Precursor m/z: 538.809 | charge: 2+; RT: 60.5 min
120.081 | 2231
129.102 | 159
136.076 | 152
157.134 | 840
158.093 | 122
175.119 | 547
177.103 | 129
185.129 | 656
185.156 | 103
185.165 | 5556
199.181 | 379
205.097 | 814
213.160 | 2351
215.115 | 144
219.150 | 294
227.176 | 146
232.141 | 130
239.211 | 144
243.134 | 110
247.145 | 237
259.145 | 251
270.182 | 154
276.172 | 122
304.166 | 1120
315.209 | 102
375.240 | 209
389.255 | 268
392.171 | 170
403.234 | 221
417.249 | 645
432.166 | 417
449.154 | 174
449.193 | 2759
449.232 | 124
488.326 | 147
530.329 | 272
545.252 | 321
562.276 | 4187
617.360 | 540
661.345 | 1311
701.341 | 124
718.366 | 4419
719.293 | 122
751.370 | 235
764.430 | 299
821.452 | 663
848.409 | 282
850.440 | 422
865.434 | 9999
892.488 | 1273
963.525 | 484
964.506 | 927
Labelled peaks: 175.119 y1 | 417.249 y3 | 530.329 y4 | 617.360 y5 | 764.430 y6 | 821.452 y7 | 892.488 y8 | 963.525 y9 | 185.129 b2 | 158.093 y1-NH3 | 157.134 a2 | 120.081 immonium F
Interpretation: LAAGFSIIER 99%
Modified residues: none; Molecular formula: C49H81N13O14; Share of listed intensity explained: 18%; Cleavages seen: 8 of 9; From protein: Flagellar biosynthesis protein FlhF (flhF, A0A857DJX5); Protein's organism: Dehalobacter restrictus; Order not shown by the fragments: I8-E9
Probably mixed in: IVFGVIGC[Carbamidomethyl]GR (2+), giving 213.160 b2 | 232.141 y2 | 392.171 y3 | 449.193 y4 | 562.276 y5 | 661.345 y6 | 718.366 y7 | 865.434 y8 | 964.506 y9

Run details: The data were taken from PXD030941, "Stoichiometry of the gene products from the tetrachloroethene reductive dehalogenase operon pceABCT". Sample origin: Dehalobacter restrictus. Proteolytic enzyme: trypsin. Acquired on Orbitrap Exploris 480 with HCD.